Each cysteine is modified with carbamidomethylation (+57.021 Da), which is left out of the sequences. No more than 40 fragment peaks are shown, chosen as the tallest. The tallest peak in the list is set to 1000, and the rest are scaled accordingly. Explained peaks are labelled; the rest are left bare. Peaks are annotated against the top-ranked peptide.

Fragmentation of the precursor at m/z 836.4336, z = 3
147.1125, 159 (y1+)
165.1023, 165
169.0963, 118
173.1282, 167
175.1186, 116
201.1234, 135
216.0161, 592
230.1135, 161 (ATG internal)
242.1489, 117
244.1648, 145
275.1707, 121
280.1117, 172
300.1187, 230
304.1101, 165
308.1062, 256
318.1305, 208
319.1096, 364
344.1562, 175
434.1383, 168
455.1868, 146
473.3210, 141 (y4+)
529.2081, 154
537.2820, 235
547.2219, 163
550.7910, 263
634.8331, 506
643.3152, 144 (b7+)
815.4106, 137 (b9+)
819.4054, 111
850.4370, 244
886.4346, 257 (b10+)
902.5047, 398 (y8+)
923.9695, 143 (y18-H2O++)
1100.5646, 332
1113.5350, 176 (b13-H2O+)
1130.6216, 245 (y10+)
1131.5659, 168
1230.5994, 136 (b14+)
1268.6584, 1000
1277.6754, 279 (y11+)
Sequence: RGTGGVDTAATGSVFDISNLDRLGK (strong)
Mods: none
Monoisotopic mass: 2506.2776 Da
Precursor error: +0.6 ppm

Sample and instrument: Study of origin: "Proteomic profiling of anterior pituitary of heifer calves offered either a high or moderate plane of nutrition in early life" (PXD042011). Biological source: Bos taurus. The sample: material: anterior pituitary; time: 21 weeks of age. The protease here was trypsin. Fragmentation: HCD; instrument: Q Exactive HF.